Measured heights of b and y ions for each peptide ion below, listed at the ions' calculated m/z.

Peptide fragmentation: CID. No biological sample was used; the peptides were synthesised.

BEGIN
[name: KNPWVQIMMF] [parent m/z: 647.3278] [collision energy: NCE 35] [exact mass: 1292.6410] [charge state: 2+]
m/z,Height,annotation
243.145,0.03,b2
297.127,0.26,y2
428.167,0.17,y3
433.748,0.06,b7^2+
499.268,0.30,b8^2+
526.277,0.16,b4
541.251,0.10,y4
564.788,1.00,b9^2+
625.346,0.43,b5
669.310,0.30,y5
753.404,0.15,b6
768.378,0.10,y6
866.488,0.37,b7
954.458,0.01,y7
997.529,0.67,b8
1051.510,0.17,y8
1128.569,0.25,b9
END

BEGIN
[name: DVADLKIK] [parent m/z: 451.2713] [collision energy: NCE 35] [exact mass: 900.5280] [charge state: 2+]
m/z,Height,annotation
147.113,0.02,y1
215.103,0.28,b2
260.197,0.03,y2
286.140,0.04,b3
344.224,0.13,y6^2+
388.292,0.05,y3
393.758,0.23,y7^2+
401.167,0.07,b4
501.376,0.17,y4
514.251,0.03,b5
616.403,0.23,y5
642.346,0.01,b6
687.440,1.00,y6
755.430,0.06,b7
END

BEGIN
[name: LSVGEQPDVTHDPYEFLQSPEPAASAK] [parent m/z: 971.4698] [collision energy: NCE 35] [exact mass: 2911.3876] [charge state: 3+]
m/z,Height,annotation
305.182,0.02,y3
376.219,0.02,y4
486.256,0.02,b5
493.251,0.01,y10^2+
544.309,0.18,y6
549.793,0.01,y11^2+
614.314,0.07,b6
623.327,0.01,y12^2+
673.352,0.02,y7
770.404,1.00,y8
817.907,0.04,y15^2+
826.394,0.04,b8
834.381,0.08,b15^2+
857.436,0.74,y9
875.420,0.02,y16^2+
907.915,0.09,b16^2+
925.463,0.05,b9
943.950,0.05,y17^2+
985.495,0.23,y10
994.473,0.07,y18^2+
1026.510,0.01,b10
1028.487,0.48,b18^2+
1044.008,0.04,y19^2+
1072.003,0.56,b19^2+
1098.579,0.12,y11
1101.521,0.02,y20^2+
1120.529,0.02,b20^2+
1150.047,0.59,y21^2+
1163.569,0.02,b11
1185.050,0.13,b21^2+
1214.077,0.05,y22^2+
1245.647,0.07,y12
1269.095,0.04,b23^2+
1278.596,0.12,b12
1304.614,0.09,b24^2+
1307.109,0.15,y24^2+
1348.130,0.02,b25^2+
1356.643,0.03,y25^2+
1374.690,0.04,y13
1375.649,0.03,b13
1537.753,0.02,y14
1538.712,0.02,b14
1634.806,0.02,y15
1667.755,0.03,b15
1814.823,0.01,b16
1927.907,0.02,b17
END

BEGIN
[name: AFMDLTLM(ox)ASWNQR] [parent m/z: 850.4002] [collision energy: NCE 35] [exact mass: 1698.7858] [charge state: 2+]
m/z,Height,annotation
303.178,0.11,y2
417.220,0.66,y3
465.180,0.06,b4
578.264,0.11,b5
603.300,0.71,y4
618.314,0.06,y10^2+
675.827,0.09,y11^2+
679.312,0.14,b6
690.332,1.00,y5
741.347,0.17,y12^2+
761.369,0.77,y6
792.396,0.20,b7
814.882,0.23,y13^2+
908.404,0.40,y7
939.431,0.40,b8
1010.469,0.60,b9
1021.488,0.26,y8
1097.501,0.31,b10
1122.536,0.29,y9
1235.620,0.06,y10
1283.580,0.17,b11
1350.647,0.06,y11
1397.623,0.09,b12
1525.681,0.11,b13
END

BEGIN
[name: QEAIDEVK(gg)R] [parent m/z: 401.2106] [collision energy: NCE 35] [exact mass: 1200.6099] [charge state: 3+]
m/z,Height,annotation
175.119,0.10,y1
209.132,0.06,y2^2+
258.108,0.03,b2
258.666,0.17,y3^2+
323.188,0.20,y4^2+
329.146,0.01,b3
380.701,1.00,y5^2+
417.257,0.52,y2
437.243,0.18,y6^2+
442.230,0.03,b4
472.762,0.27,y7^2+
516.325,0.14,y3
537.283,0.03,y8^2+
557.257,0.08,b5
645.368,0.03,y4
686.299,0.12,b6
760.395,0.04,y5
785.368,0.01,b7
END